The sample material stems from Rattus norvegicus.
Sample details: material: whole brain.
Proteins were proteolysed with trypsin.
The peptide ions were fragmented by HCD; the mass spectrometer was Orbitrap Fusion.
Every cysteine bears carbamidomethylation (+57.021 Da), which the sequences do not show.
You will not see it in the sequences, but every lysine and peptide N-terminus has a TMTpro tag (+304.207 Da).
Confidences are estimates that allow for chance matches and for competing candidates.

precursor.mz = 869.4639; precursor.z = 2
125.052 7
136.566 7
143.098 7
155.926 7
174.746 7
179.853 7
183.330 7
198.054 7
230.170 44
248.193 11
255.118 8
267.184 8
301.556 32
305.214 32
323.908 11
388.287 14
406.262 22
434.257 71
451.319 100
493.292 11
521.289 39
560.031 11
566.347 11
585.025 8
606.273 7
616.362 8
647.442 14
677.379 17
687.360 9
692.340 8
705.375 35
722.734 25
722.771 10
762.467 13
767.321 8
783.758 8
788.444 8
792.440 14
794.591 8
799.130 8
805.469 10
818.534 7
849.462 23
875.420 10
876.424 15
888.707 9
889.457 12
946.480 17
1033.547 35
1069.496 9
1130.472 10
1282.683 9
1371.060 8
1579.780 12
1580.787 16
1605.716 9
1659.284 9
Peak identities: 305.214 (intact tag), 406.262 (a1), 434.257 (b1), 451.319 (y1), 493.292 (a2), 521.289 (b2), 566.347 (y2), 677.379 (y3-18), 687.360 (b4-18), 705.375 (b4), 792.440 (y4), 849.462 (y5), 889.457 (b6), 946.480 (b7), 1033.547 (y7)
Proposed sequence: ESPSPSGPEDK (confidence 0.99)
Molecular formula: C62[13C]14H122N14[15N]4O27
Calculated monoisotopic mass: 1736.9078 Da
Mass error: +3.1 ppm
Bonds covered: 7 of 10
Observed mass: 1736.913 Da
Residues whose order the peaks leave open: P3-S4, P5-S6, P8-E9